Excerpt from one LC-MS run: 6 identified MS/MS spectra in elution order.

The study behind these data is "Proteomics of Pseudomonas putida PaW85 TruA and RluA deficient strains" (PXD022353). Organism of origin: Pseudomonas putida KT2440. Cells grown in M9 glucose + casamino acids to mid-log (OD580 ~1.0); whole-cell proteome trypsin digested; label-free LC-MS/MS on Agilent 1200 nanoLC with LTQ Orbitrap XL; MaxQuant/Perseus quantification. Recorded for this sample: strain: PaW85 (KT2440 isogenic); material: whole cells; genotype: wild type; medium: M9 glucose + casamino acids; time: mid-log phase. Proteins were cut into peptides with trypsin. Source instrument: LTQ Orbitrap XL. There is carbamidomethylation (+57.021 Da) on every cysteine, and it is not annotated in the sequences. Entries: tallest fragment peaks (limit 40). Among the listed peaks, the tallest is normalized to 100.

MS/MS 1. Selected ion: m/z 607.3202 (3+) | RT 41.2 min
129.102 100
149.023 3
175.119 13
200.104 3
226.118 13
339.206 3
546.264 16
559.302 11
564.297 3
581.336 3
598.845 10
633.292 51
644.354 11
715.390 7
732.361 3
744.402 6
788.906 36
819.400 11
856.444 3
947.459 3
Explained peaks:
175.119	y1 +R
546.264	y6
633.292	y7 +S
732.361	y8 +V
819.400	y9 +S
947.459	y10 +Q
788.906	y15^2+
581.336	b6
744.402	b7 +Y
226.118	b3-NH3
Proposed peptide: GGKPQIYKQSVSGGGAER isolated at M+1 (fairly high); GGKPQIYKTNVSGGGAER isolated at M+1 (very low)
Mods: none
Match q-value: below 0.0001
Residues the ladder does not order: G1-K3, P4-I6, G13-E17

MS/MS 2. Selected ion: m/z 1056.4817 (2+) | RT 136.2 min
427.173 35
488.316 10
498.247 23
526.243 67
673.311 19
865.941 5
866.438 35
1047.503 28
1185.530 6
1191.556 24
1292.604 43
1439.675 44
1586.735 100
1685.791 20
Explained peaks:
488.316	y4
1047.503	y10
1191.556	y12 +GS
1292.604	y13 +T
1439.675	y14 +F
1586.735	y15 +F
1685.791	y16 +V
427.173	b4
526.243	b5 +V
673.311	b6 +F
498.247	a5
Proposed peptide: GMTHVFFTGSGSEGNDTVLR (fairly high)
Mods: none
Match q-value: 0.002
Residues the ladder does not order: G1-H4, G9-S10, G11-D16, T17-R20

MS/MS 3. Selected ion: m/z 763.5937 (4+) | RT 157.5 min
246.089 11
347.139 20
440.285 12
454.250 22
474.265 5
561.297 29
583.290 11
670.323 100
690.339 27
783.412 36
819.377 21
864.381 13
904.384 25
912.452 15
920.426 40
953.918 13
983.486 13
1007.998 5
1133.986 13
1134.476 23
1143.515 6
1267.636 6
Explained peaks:
454.250	y4
583.290	y5 +E
670.323	y6 +S
783.412	y7 +I
912.452	y8 +E
983.486	y9 +A
1143.515	y10 +C
246.089	b2 +MN
347.139	b3 +T
904.384	b15^2+
953.918	b16^2+ +V
Proposed peptide: MNTLFMHCRPGFEGEVCAEISEHAAR isolated at M+2 (fairly high)
Mods: only the fixed ones
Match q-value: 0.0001
Residues the ladder does not order: M1-N2, L4-E15, H23-R26

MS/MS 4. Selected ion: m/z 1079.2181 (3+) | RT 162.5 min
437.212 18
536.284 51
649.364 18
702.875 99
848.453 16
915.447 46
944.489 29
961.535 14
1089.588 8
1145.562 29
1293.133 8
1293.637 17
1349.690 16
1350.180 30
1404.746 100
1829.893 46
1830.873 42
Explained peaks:
848.453	y7
961.535	y8 +L
1089.588	y9 +Q
1404.746	y12 +PAF
702.875	y12^2+
1145.562	y21^2+
1293.133	y24^2+ +SAH
1349.690	y25^2+ +I
437.212	b4
536.284	b5 +V
649.364	b6 +I
944.489	b9 +SAH
1829.893	b18
915.447	b18^2+
1293.637	y24^2+ isotope
1350.180	y25^2+ isotope
Proposed peptide: GELHVISAHPSPMLSASDPAFQLSDTIEKR isolated at M+2 (fairly high)
Mods: none
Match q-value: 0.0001
Residues the ladder does not order: G1-H4, S7-H9, P10-D18, P19-F21, S24-R30

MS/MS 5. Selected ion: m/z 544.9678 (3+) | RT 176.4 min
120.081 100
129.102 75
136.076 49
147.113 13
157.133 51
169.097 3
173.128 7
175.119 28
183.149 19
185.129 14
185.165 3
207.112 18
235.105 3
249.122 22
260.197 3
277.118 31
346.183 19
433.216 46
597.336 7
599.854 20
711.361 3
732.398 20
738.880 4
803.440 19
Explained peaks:
175.119	y1 +R
346.183	y3 +GN
433.216	y4 +S
732.398	y7 +SVL
803.440	y8 +A
185.129	b2 +AI
711.361	b8-H2O
157.133	a2
Proposed peptide: AIGSADLTVASVLSGNR isolated at M+2 (fairly high)
Mods: none
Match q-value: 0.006
Residues the ladder does not order: A1-I2, G3-V9, S11-L13, G15-N16

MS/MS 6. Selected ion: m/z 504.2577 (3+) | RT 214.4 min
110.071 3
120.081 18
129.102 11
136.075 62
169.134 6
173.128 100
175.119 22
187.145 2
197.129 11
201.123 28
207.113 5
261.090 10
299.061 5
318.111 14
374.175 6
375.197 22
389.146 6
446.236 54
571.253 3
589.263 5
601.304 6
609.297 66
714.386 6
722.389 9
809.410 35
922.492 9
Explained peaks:
175.119	y1 +R
375.197	y3 +AE
446.236	y4 +A
609.297	y5 +Y
722.389	y6 +L
809.410	y7 +S
922.492	y8 +L
201.123	b2 +SI
589.263	b6
571.253	b6-H2O
173.128	a2
318.111	int ADM
389.146	int ADMA
136.075	Y immonium
Proposed peptide: SIADMALSLYAAER (high)
Mods: none
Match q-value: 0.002
Residues the ladder does not order: S1-I2, A3-A6, A12-E13